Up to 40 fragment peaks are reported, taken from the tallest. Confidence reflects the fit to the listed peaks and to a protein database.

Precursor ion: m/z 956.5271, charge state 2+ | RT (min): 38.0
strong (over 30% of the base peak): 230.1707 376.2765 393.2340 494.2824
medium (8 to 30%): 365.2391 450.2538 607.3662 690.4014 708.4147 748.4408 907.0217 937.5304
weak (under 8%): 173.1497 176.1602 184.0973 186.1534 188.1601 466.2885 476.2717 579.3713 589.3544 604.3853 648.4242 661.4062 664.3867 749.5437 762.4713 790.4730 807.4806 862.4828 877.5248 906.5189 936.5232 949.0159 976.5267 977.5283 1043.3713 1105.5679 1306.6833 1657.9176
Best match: [TMT6plex]-YTLTVENNSGK[Succinyl]K[TMT6plex] (confidence 90%)
PTMs: a TMT 6/10/11-plex tag on the N-terminus, succinylation on K11 and a TMT 6/10/11-plex tag on K12; Molecular formula: C78[13C]8H140N18[15N]2O28; Monoisotopic mass: 1911.0355 Da; Precursor error: +2.2 ppm; Matched intensity: 79%; Protein match: Titin (Ttn, A2ASS6)
Fragment matches: 230.1707 is cleaved tag, 365.2391 is a1, 376.2765 is y1, 393.2340 is b1, 466.2885 is a2, 476.2717 is b2-H2O, 494.2824 is b2, 579.3713 is a3, 589.3544 is b3-H2O, 604.3853 is y2, 607.3662 is b3, 661.4062 is y3, 690.4014 is b4-H2O, 708.4147 is b4, 748.4408 is y4, 807.4806 is b5, 862.4828 is y5, 936.5232 is b6, 976.5267 is y6, 977.5283 is y6 iso1, 1105.5679 is y7

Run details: Taxon: Mus musculus. Conditions of this sample: strain: C57BL/6 background; material: tibialis anterior muscle; health: mixed: healthy and Duchenne muscular dystrophy models; time: 80 weeks of age; multiplexed genotypes: wild type, mdx, mdx52 (3 mice each); fraction: IEF fraction 57. Protein cleavage by trypsin. Mass spectrometer: Q Exactive. Fragmentation method: HCD.